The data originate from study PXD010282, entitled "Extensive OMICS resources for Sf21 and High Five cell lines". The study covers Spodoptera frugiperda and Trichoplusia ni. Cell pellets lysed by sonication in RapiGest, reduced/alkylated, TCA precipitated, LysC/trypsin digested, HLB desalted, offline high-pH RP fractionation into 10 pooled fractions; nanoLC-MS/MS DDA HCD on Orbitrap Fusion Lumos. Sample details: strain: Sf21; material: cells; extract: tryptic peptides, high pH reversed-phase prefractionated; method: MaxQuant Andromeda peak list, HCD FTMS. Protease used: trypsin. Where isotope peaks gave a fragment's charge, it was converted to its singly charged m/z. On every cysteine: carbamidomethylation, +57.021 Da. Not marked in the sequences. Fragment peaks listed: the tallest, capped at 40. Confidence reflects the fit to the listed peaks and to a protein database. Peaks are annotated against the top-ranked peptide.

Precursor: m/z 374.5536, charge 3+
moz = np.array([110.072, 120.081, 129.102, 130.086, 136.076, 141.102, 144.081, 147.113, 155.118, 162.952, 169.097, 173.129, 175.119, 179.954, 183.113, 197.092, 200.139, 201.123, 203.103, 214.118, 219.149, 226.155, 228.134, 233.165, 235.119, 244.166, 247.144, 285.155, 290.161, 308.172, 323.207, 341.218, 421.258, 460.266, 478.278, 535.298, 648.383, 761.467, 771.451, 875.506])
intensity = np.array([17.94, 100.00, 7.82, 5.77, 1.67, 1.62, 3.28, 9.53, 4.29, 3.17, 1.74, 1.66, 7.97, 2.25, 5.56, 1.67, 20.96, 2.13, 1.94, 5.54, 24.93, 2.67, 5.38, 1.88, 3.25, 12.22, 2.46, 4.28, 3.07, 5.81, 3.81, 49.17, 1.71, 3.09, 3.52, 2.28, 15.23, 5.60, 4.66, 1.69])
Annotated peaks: imm(H) = 110.072 | imm(F) = 120.081 | y1-H2O = 129.102 | y1-NH3 = 130.086 | y1 = 147.113 | internal-NL-CO = 200.139 | internal-VN = 214.118 | a2 = 219.149 | y2-H2O = 226.155 | internal-NL = 228.134 | internal-HP = 235.119 | y2 = 244.166 | b2 = 247.144 | internal-NLG = 285.155 | internal-GIH = 308.172 | y3-H2O = 323.207 | y3 = 341.218 | internal-LGIH = 421.258 | y4-H2O = 460.266 | y4 = 478.278 | y6 = 648.383 | y7 = 761.467 | y8 = 875.506
Interpretation: FVNLGIHPPK
Match confidence: 0.99
PTMs: none; Chemical formula: C54H84N14O12; Monoisotopic mass: 1120.6393 Da; Precursor mass error: -0.3 ppm; Share of listed intensity explained: 86%